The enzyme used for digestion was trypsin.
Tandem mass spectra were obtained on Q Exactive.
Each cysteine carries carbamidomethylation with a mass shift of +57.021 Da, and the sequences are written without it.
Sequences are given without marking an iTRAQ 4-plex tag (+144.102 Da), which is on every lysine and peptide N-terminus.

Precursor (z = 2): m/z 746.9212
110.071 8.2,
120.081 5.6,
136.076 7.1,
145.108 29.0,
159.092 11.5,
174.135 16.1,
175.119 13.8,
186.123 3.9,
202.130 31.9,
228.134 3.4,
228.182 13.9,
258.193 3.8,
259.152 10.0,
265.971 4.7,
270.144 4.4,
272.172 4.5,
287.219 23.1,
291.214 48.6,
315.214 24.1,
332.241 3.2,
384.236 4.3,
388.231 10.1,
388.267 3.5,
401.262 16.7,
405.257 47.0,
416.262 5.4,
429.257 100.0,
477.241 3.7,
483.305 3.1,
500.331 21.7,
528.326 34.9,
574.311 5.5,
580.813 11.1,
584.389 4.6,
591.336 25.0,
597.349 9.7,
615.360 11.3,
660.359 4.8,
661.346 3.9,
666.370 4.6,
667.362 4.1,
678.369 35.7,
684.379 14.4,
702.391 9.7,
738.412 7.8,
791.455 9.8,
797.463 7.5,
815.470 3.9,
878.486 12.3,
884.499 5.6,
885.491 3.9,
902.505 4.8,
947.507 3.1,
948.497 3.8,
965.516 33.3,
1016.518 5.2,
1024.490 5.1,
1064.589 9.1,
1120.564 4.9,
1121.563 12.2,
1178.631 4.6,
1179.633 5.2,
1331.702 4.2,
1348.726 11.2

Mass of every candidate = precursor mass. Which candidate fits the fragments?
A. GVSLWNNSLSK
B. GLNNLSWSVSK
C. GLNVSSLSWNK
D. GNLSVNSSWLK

Option C, GLNVSSLSWNK. Number of matched b and y ions: 3 for A, 7 for B, 17 for C and 6 for D.

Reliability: very high, 99%
Fragment assignments:
429.257  b3
291.214  y1
405.257  y2
678.369  y4
528.326  b4
965.516  y7
202.130  b1
145.108  cleaved tag
591.336  y3
315.214  b2
287.219  a2
500.331  a4
401.262  a3
174.135  a1
684.379  b6-H2O
878.486  y6
159.092  imm W
615.360  b5
580.813  y9-H2O^2
388.231  y2-NH3
791.455  y5
597.349  b5-H2O
702.391  b6
1064.589  y8
738.412  prec-NH3^2
797.463  b7-H2O
884.499  b8-H2O
574.311  y3-NH3
1179.633  y9+i
660.359  y4-H2O
902.505  b8
1178.631  y9
661.346  y4-NH3
815.470  b7
948.497  y7-NH3
228.134  int LN
947.507  y7-H2O